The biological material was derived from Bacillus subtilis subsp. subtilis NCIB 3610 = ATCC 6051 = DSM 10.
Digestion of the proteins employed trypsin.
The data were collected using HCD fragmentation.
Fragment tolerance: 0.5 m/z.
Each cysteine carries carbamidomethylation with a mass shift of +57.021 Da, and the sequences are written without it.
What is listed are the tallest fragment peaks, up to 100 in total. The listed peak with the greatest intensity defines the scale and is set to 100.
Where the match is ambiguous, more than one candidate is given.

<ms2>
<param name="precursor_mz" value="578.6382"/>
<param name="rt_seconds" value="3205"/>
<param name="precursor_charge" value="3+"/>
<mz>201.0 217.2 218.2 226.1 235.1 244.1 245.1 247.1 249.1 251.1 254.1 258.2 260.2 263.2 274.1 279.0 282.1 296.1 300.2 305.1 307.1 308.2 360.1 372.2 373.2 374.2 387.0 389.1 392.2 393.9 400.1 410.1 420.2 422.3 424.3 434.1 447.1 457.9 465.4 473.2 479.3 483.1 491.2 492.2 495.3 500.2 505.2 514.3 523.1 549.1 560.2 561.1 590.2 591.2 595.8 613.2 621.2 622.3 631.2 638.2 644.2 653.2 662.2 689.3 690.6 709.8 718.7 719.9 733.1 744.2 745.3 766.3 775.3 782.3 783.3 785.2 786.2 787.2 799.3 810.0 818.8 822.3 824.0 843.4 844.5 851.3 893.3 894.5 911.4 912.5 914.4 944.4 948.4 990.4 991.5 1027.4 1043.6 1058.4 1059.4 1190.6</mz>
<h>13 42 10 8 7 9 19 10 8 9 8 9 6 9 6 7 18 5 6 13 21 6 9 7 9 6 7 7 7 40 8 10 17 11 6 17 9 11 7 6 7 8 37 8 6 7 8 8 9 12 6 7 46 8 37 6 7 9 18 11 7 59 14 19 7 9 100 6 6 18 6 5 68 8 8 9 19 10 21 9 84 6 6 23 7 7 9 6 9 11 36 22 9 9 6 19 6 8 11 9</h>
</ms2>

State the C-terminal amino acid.
Lysine [K].

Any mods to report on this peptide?
Nope.

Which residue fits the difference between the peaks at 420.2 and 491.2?
The peaks are 71.0 apart, matching alanine (A) with residue mass 71.0.

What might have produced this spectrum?
LMQEEIFGPVVAICK
Probability correct: 99%
Other contenders: none in contention

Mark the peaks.
* 307.1 = y2
* 420.2 = y3
* 491.2 = y4
* 590.2 = y5
* 689.3 = y6
* 393.9 = y7++
* 843.4 = y8
* 422.3 = y8++
* 990.4 = y9
* 245.1 = b2
* 373.2 = b3
* 631.2 = b5
* 744.2 = b6
* 948.4 = b8
* 523.1 = b9++
* 622.3 = b11++
* 473.2 = y4-H2O
* 1027.4 = b9-H2O
* 514.3 = b9-H2O++
* 217.2 = a2
* 492.2 = y4 iso1
* 591.2 = y5 iso1
* 844.5 = y8 iso1
* 991.5 = y9 iso1

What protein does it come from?
1-pyrroline-5-carboxylate dehydrogenase (rocA, P39634), residues 412 to 426.

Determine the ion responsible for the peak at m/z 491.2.
The signal at m/z 491.2 is annotated y4: the last 4 residues (AICK), charge 1+.